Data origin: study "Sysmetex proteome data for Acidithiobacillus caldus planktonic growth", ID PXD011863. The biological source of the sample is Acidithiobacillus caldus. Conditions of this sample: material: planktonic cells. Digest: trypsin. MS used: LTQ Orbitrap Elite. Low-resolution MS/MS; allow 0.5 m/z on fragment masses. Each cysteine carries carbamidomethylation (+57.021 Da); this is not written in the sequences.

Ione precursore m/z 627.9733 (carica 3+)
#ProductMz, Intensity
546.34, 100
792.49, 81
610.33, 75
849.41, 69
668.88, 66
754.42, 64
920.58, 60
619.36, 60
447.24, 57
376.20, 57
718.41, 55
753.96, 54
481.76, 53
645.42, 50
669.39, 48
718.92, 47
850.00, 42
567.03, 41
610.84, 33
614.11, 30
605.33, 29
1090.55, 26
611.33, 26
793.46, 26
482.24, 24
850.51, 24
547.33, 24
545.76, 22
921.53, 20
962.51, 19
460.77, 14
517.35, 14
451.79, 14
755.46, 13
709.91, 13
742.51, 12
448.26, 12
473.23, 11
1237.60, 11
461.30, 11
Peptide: QMETDPFIQFVVANDK, secure
Modifications: none
Formula: C84H128N20O27S
Theoretical neutral mass: 1880.8978 Da
Explained intensity: 71%
Cleavages seen: 8 of 15
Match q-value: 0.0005
Source protein: 30S ribosomal protein S1 (BAE27_06585, A0A1E7YN56)
Residues: 444-459
Order not fixed by the main ion series: Q1-D5, P6-F7, N14-K16
Marked peaks: y3 = 376.20, y4 = 447.24, y5 = 546.34, y6 = 645.42, y7 = 792.49, y8 = 920.58, y8^2+ = 460.77, y9^2+ = 517.35, b5 = 605.33, b7 = 849.41, b8 = 962.51, b8^2+ = 481.76, b9 = 1090.55, b9^2+ = 545.76, b10 = 1237.60, b10^2+ = 619.36, b11^2+ = 668.88, b12^2+ = 718.41, b13^2+ = 753.96, y8-18^2+ = 451.79, b10-18^2+ = 610.33, y4 isotope = 448.26, y5 isotope = 547.33, y7 isotope = 793.46, y8 isotope = 921.53